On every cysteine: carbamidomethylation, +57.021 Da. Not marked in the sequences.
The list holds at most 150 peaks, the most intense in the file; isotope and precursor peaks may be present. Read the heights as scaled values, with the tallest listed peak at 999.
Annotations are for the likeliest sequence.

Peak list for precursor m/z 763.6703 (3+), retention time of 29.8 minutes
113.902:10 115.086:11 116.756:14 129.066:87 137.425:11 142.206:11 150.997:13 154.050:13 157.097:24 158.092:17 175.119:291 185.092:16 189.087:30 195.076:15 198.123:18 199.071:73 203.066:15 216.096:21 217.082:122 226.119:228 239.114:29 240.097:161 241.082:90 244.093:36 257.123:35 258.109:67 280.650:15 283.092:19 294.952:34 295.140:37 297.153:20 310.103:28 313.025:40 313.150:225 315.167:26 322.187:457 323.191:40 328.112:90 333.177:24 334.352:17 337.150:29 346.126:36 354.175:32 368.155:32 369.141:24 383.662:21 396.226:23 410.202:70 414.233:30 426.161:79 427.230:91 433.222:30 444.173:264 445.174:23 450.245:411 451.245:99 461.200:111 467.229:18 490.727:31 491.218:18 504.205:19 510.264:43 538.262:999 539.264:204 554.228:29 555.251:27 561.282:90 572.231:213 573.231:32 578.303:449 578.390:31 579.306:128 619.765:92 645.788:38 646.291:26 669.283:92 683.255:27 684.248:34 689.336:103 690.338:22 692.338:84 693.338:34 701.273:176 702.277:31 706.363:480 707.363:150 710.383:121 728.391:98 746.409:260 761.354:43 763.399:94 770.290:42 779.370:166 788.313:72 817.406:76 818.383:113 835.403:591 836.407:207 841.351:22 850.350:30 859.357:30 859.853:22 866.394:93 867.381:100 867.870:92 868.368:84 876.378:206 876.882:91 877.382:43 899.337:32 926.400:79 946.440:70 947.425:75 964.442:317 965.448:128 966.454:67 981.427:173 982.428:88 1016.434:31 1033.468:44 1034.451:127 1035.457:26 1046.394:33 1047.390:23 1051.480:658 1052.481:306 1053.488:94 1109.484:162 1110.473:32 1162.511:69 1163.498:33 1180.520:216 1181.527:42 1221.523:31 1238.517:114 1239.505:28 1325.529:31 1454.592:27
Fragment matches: a2 (157.10) | y1-17 (158.09) | y1 (175.12) | b2 (185.09) | internal ES-28 (189.09) | internal PQ-28 (198.12) | internal ES-18 (199.07) | internal SD (203.07) | internal DQ-28 (216.10) | internal ES (217.08) | internal PQ (226.12) | internal QE-18 (240.10) | internal DQ (244.09) | internal QQ (257.12) | internal QE (258.11) | b3-18 (295.14) | b3 (313.15) | y2 (322.19) | y2+i (323.19) | internal ESE-18 (328.11) | internal ESE (346.13) | internal QPQ (354.18) | b4 (410.20) | y3-17 (433.22) | internal PGSSD (444.17) | internal PGSSD+i (445.17) | y3 (450.25) | y3+i (451.25) | a5 (510.26) | b5 (538.26) | b5+i (539.26) | y4-17 (561.28) | internal PGSSDQ (572.23) | internal PGSSDQ+i (573.23) | y4 (578.30) | y4+i (579.31) | y10-18(2+) (645.79) | y10-18(2+)+i (646.29) | y5-17 (689.34) | y5-17+i (690.34) | b7 (692.34) | b7+i (693.34) | y5 (706.36) | y5+i (707.36) | b8-18 (761.35) | b8 (779.37) | y6-17 (818.38) | y6 (835.40) | y6+i (836.41) | b9 (866.39) | y15-17(2+) (867.87) | y15-17(2+)+i (868.37) | y15(2+) (876.38) | y15(2+)+i (876.88) | y15(2+)+2i (877.38) | y7-18 (946.44) | y7-17 (947.43) | y7 (964.44) | y7+i (965.45) | y7+2i (966.45) | b10 (981.43) | b10+i (982.43) | y8-18 (1033.47) | y8-17 (1034.45) | y8-17+i (1035.46) | y8 (1051.48) | y8+i (1052.48) | y8+2i (1053.49) | b11 (1109.48) | y9-18 (1162.51) | y9-17 (1163.50) | y9 (1180.52) | y9+i (1181.53) | b12 (1238.52) | b14 (1454.59)
Putative peptide: SPQPQPGSSDQESEEQQQFR, probability 0.99
Calculated monoisotopic mass: 2287.9941 Da; Precursor mass error: -2.2 ppm; Intensity explained: 79%; Cleavages seen: 17 of 19; Organism: Homo sapiens; Order not fixed by the main ion series: S1-P2, P6-G7

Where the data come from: Origin (species): Homo sapiens. Tandem mass spectra were obtained by HCD.